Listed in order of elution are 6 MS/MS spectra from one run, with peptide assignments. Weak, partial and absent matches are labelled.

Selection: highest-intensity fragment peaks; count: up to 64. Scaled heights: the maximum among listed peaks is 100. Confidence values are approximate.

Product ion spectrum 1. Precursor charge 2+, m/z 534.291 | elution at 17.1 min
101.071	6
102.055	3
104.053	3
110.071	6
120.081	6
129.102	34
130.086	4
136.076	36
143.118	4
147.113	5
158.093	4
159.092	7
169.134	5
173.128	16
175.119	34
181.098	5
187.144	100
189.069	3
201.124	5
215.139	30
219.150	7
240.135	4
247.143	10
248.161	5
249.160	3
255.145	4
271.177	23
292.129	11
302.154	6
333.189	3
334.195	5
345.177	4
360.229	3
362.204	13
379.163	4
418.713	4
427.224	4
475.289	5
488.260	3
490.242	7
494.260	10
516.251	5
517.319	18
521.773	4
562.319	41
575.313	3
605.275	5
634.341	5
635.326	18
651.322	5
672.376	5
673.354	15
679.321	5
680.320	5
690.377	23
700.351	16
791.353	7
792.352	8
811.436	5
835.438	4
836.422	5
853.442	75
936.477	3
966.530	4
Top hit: TLYQSINTK
Conf.: 0.99
Competing matches: none in contention
Assigned peaks:
m/z 101.071: Imm-Q
m/z 129.102: y1-H2O
m/z 130.086: y1-NH3
m/z 136.076: Imm-Y
m/z 147.113: y1
m/z 173.128: internal SI-CO
m/z 187.144: a2
m/z 201.124: internal SI
m/z 215.139: b2
m/z 248.161: y2
m/z 292.129: internal YQ
m/z 345.177: y3-NH3
m/z 362.204: y3
m/z 379.163: internal YQS
m/z 418.713: y7-NH3^2
m/z 427.224: y7^2
m/z 475.289: y4
m/z 562.319: y5
m/z 673.354: y6-NH3
m/z 690.377: y6
m/z 835.438: y7-H2O
m/z 836.422: y7-NH3
m/z 853.442: y7
m/z 966.530: y8
Likely co-fragmented peptide: RGTNSYKWDSMPR, charge 3, m/z 533.26; its peaks: y1 175.119, y4 490.242, b5 516.251, y5 605.275, b6 679.321, y6 791.353

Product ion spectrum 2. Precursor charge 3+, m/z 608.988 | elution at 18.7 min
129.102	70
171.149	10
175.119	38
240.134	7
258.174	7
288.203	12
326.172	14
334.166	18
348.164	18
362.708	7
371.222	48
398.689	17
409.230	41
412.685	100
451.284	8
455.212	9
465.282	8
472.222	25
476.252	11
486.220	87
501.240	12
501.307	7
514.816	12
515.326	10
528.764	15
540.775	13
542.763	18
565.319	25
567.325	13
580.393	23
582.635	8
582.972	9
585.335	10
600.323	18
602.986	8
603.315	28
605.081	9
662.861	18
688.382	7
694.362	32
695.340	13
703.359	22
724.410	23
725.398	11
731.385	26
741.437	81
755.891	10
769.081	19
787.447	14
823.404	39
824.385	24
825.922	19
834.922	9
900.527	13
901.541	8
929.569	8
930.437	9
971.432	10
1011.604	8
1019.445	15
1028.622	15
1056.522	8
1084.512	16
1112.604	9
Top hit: GTRADGHEFIPEAIRR
Conf.: 0.99
Competing matches: none in contention
Assigned peaks:
m/z 175.119: y1
m/z 258.174: y4^2
m/z 348.164: b7^2
m/z 362.708: y6-NH3^2
m/z 371.222: y6^2
m/z 412.685: b8^2
m/z 486.220: b9^2
m/z 501.240: b5
m/z 542.763: b10^2
m/z 567.325: internal PEAIR
m/z 602.986: precursor-H2O^3
m/z 603.315: precursor-NH3^3
m/z 662.861: y11^2
m/z 724.410: y6-NH3
m/z 741.437: y6
m/z 755.891: y13^2
m/z 825.922: b15^2
m/z 971.432: b9
m/z 1056.522: a10
m/z 1084.512: b10
Likely co-fragmented peptide: KIASRPYIVPLDEKEEGVPHR, charge 4, m/z 609.09; its peaks: y3 409.230, y5 565.319, y6 694.362, y7 823.404, b9 1028.622

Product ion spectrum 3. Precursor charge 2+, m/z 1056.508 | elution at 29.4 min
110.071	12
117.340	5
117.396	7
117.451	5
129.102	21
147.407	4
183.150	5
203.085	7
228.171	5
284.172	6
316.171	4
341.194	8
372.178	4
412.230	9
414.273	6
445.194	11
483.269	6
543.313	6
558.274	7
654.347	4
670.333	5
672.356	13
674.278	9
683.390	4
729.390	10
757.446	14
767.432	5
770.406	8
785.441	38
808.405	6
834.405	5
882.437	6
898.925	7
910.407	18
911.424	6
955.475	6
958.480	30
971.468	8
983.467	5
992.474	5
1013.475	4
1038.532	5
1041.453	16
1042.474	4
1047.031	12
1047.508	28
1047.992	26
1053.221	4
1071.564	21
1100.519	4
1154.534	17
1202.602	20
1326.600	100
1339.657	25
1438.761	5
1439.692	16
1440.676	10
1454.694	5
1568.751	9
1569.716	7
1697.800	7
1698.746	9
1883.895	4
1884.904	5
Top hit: MAIENDVHMIGMSSLAAGHK
Conf.: 0.99
Competing matches: none in contention
Assigned peaks:
m/z 110.071: Imm-H
m/z 129.102: y1-H2O
m/z 203.085: b2
m/z 284.172: y2
m/z 316.171: b3
m/z 341.194: y3
m/z 412.230: y4
m/z 483.269: y5
m/z 670.333: y13^2
m/z 674.278: b6
m/z 683.390: y7
m/z 770.406: y8
m/z 834.405: y16^2
m/z 898.925: y17^2
m/z 910.407: b8
m/z 955.475: y18^2
m/z 958.480: y10
m/z 1041.453: b9
m/z 1047.508: precursor-H2O^2
m/z 1047.992: precursor-NH3^2
m/z 1071.564: y11
m/z 1154.534: b10
m/z 1202.602: y12
m/z 1339.657: y13
Likely co-fragmented peptide: KVSVEELPEEYSGSMTLGR, charge 2, m/z 1056.02; its peaks: b2 228.171, b4 414.273, b5 543.313, b6 672.356, b7 785.441, y9 971.468, y12 1326.600, y13 1439.692

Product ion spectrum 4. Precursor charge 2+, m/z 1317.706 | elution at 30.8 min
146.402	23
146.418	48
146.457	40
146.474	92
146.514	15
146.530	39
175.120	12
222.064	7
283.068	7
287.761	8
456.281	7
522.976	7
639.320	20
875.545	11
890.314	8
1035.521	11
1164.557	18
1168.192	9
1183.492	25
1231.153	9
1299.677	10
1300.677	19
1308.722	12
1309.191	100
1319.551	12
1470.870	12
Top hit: RGPQAEAPVEEGPQLAEKVVFINR
Conf.: 0.60
Competing matches: anything else 0.40
Assigned peaks:
m/z 175.120: y1
m/z 456.281: internal EKVV
m/z 639.320: b6
m/z 875.545: y7
m/z 1035.521: b10
m/z 1164.557: b11
m/z 1231.153: y23-NH3^2
m/z 1308.722: precursor-H2O^2
m/z 1309.191: precursor-NH3^2
m/z 1470.870: y13

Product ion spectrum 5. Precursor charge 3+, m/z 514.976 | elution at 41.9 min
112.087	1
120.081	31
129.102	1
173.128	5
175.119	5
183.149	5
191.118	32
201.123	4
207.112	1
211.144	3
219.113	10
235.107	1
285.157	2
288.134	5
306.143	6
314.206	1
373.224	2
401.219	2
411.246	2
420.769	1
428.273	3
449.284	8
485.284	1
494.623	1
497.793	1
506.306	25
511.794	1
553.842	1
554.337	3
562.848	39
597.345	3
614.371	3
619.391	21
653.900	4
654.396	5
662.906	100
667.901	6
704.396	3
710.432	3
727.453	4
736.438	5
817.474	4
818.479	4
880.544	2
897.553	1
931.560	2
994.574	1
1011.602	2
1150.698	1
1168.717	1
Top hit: AFSLLNGLLSVPRR
Conf.: 0.99
Competing matches: none in contention
Assigned peaks:
m/z 112.087: Imm-R-NH3
m/z 120.081: Imm-F
m/z 173.128: internal SL-CO
m/z 175.119: y1
m/z 191.118: a2
m/z 201.123: internal SL
m/z 207.112: internal FS-CO
m/z 219.113: b2
m/z 235.107: internal FS
m/z 285.157: internal LNG
m/z 288.134: b3-H2O
m/z 306.143: b3
m/z 314.206: internal SLL
m/z 401.219: b4-H2O
m/z 411.246: y3-NH3
m/z 420.769: y7^2
m/z 428.273: y3
m/z 449.284: y8^2
m/z 497.793: y9-NH3^2
m/z 506.306: y9^2
m/z 553.842: y10-H2O^2
m/z 554.337: y10-NH3^2
m/z 562.848: y10^2
m/z 597.345: y5-NH3
m/z 614.371: y5
m/z 619.391: y11^2
m/z 653.900: y12-H2O^2
m/z 654.396: y12-NH3^2
m/z 662.906: y12^2
m/z 710.432: y6-NH3
m/z 727.453: y6
m/z 736.438: y13^2
m/z 880.544: y8-NH3
m/z 897.553: y8
m/z 994.574: y9-NH3
m/z 1011.602: y9

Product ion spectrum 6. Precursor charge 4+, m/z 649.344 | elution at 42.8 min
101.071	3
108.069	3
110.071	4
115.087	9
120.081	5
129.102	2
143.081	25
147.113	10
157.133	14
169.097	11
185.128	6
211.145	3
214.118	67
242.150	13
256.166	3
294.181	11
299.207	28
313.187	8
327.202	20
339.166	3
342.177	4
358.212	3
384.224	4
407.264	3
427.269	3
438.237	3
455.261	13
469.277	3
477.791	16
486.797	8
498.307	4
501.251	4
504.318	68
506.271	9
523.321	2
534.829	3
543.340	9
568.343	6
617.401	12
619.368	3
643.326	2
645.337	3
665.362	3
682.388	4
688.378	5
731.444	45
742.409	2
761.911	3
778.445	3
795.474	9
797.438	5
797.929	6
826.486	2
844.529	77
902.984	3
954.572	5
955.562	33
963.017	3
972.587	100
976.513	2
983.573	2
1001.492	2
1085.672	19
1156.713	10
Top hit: RLLDERNFAFLFAPNFHPSFR
Conf.: 0.90
Competing matches: none in contention
Assigned peaks:
m/z 110.071: Imm-H
m/z 120.081: Imm-F
m/z 498.307: b4
m/z 501.251: y8^2
m/z 506.271: y4
m/z 643.326: y5
m/z 688.378: b11^2
m/z 761.911: b12^2
m/z 797.438: b13^2
m/z 902.984: b15^2
m/z 976.513: b16^2
m/z 1001.492: y8
Likely co-fragmented peptide: AAAIQLNLPLFK, charge 2, m/z 649.90; its peaks: b2 143.081, y1 147.113, b3 214.118, y2 294.181, b4 327.202, y3 407.264, b5 455.261, y4 504.318, b6 568.343, y5 617.401, b7 682.388, y6 731.444, b8 795.474, y7 844.529, y8 972.587, y9 1085.672, y10 1156.713

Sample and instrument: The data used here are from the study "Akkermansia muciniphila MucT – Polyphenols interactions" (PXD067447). Source organism: Akkermansia muciniphila ATCC BAA-835. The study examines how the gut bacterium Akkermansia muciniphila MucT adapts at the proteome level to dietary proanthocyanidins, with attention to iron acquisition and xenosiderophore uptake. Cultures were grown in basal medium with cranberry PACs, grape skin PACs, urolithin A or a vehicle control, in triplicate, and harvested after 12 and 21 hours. Sample details: strain: MucT (ATCC BAA-835); material: cells; medium: basal medium; treatment: vehicle control; time: 12 h. Digestion enzyme: trypsin. MS2 spectra: HCD, acquired on Orbitrap Exploris 480.